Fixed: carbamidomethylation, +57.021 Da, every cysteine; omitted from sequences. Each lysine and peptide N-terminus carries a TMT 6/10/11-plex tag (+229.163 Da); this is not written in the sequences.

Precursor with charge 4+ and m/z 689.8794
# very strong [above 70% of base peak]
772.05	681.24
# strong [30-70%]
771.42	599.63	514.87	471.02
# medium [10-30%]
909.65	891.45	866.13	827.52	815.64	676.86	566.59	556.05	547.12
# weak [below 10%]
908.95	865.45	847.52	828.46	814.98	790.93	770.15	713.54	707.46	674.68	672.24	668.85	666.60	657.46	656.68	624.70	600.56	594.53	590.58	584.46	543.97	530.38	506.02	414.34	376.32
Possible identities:
- QILENLSTSPLAEPPHFVEHIR	0.90
Modified residues: only the fixed ones
Molecular formula: C122[13C]4H199N32[15N]O36
Mass error: +0.9 ppm
Explained intensity: 31%
Bond coverage: 7 of 21
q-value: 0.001
Source protein: Protein N-terminal asparagine amidohydrolase (NTAN1, Q96AB6)
Residues: 248-269
Measured neutral mass: 2755.488 Da
Peak assignments: 666.60 (y11++) | 771.42 (y13++ +PL) | 514.87 (y13+++) | 814.98 (y14++ +S) | 543.97 (y14+++) | 865.45 (y15++ +T) | 908.95 (y16++ +S) | 584.46 (b3+ +QIL) | 827.52 (b5+ +EN) | 471.02 (b6++ or b2+) | 566.59 (y9++ or b3-H2O+) | 713.54 (b4+ or b11++) | 828.46 (b5+ M+1)

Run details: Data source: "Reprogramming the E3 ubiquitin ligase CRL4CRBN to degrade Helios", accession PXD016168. Sample species: Homo sapiens. Conditions of this sample: run type: fraction series; strain: Jurkat; material: cells; health: T-cell acute lymphoblastic leukemia cell line; time: 4 hours; tmt channels: vehicle (DMSO) x3, ALV1 1 µM, ALV2 1 µM; fraction: 23. Peptides were generated by digestion with trypsin. Precursors were fragmented using CID; instrument: Orbitrap Fusion Lumos. MS2 resolution: low (0.5 m/z tolerance).